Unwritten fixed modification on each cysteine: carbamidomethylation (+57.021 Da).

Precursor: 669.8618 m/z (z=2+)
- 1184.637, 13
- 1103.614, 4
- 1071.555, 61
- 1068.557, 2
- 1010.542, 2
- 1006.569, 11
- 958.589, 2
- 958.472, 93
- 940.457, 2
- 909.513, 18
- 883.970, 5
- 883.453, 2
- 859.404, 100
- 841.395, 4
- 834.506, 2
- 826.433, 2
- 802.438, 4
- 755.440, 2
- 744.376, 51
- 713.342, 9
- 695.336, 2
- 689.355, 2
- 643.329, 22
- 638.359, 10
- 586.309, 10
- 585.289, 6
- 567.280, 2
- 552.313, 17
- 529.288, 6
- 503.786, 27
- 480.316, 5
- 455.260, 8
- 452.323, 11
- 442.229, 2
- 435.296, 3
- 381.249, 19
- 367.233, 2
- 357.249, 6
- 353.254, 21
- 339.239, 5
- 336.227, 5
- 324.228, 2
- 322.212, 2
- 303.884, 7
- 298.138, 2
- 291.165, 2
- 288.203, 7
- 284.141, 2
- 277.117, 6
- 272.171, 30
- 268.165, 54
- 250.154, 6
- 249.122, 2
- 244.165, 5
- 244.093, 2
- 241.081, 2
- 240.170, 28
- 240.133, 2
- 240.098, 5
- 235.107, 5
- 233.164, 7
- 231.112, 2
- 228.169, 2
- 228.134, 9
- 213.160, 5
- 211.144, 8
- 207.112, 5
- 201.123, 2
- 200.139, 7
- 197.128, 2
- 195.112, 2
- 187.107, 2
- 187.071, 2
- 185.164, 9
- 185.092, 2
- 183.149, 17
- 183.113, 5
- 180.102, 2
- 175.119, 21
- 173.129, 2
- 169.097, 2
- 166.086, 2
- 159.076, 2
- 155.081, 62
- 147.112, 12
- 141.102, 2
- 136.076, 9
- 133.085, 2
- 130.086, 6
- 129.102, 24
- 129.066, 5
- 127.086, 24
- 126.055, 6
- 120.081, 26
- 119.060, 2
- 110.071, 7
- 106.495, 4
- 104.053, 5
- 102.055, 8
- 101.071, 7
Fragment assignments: y1 +R at 175.119, y4 +PWA at 529.288, y5 +G at 586.309, y6 +G at 643.329, y7 +T at 744.376, y8 +D at 859.404, y9 +V at 958.472, y10 +L at 1071.555, y11 +I at 1184.637, b2 +GP at 155.081, b3 +I at 268.165, b4 +L at 381.249, b5 +V at 480.316, y8-H2O at 841.395, y9-H2O at 940.457, b3-H2O at 250.154, a2 at 127.086, a3 at 240.170, a4 at 353.254, a5 at 452.323, int(TG) at 159.076, int(PI-CO) at 183.149, int(LV-CO) at 185.164, int(PI) at 211.144, int(LV) at 213.160, int(PW) at 284.141, int(PIL) at 324.228
Leading candidate: GPILVDTGGPWAR 99%
Elemental formula: C61H95N17O17
Calculated mass: 1337.7092 Da
Mass error: -0.1 ppm
Matched intensity: 61%
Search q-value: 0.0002
From protein: Metallo-beta-lactamase domain-containing protein 1 (MBLAC1, A4D2B0)
Residues: 78-90
Measured neutral mass: 1337.709 Da
Residues whose order the peaks leave open: G1-P2, P10-A12

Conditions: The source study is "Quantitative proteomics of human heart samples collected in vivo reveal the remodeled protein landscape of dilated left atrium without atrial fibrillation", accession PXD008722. Origin (species): Homo sapiens. Sample details: material: right atrium biopsy; clinical group: mitral valve regurgitation; fraction: 12. Digested with trypsin. Data were collected with HCD fragmentation on Q Exactive.